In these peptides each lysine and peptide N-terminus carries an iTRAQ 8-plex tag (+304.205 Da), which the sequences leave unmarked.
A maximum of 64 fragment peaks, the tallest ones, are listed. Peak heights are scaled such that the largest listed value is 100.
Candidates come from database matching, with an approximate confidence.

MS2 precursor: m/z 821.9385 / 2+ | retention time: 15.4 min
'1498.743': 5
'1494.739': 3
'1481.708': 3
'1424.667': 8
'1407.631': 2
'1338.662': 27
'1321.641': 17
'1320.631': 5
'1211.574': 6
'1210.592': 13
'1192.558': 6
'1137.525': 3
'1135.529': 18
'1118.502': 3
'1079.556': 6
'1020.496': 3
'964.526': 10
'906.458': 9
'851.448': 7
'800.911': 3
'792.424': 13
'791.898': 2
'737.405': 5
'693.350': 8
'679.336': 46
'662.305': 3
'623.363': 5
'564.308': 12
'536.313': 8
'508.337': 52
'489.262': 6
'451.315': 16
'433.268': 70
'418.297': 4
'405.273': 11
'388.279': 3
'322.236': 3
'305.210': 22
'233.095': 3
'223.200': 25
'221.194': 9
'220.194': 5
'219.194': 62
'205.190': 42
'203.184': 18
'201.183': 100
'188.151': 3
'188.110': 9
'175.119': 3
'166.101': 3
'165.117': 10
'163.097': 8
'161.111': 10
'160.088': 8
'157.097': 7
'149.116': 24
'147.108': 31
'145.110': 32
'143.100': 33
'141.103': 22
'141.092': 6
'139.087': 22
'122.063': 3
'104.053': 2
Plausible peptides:
- QMDLNNDGK (0.99)
Modified residues: only the fixed ones
Calculated mass: 1641.8606 Da
Explained intensity: 36%
Cleavages seen: 8 of 8
Source protein: Neuron-specific calcium-binding protein hippocalcin (A0A3Q1EBE0)
Taxon: Acanthochromis polyacanthus
Precursor neutral mass: 1641.862 Da
Fragment ions:
m/z 104.053: M immonium
m/z 305.210: intact tag
m/z 405.273: a1
m/z 433.268: b1
m/z 451.315: y1
m/z 508.337: y2
m/z 536.313: a2
m/z 564.308: b2
m/z 623.363: y3
m/z 662.305: b3-NH3
m/z 679.336: b3
m/z 737.405: y4
m/z 792.424: b4
m/z 851.448: y5
m/z 906.458: b5
m/z 964.526: y6
m/z 1020.496: b6
m/z 1079.556: y7
m/z 1118.502: b7-NH3
m/z 1135.529: b7
m/z 1192.558: b8
m/z 1210.592: y8

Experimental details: Sample from Acanthochromis polyacanthus. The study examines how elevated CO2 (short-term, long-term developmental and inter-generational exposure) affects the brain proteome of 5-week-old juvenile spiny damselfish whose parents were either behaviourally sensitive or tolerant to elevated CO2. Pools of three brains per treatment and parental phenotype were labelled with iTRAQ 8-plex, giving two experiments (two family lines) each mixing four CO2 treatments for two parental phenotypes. The peptides come from proteins digested with trypsin. Data acquired on Q Exactive HF.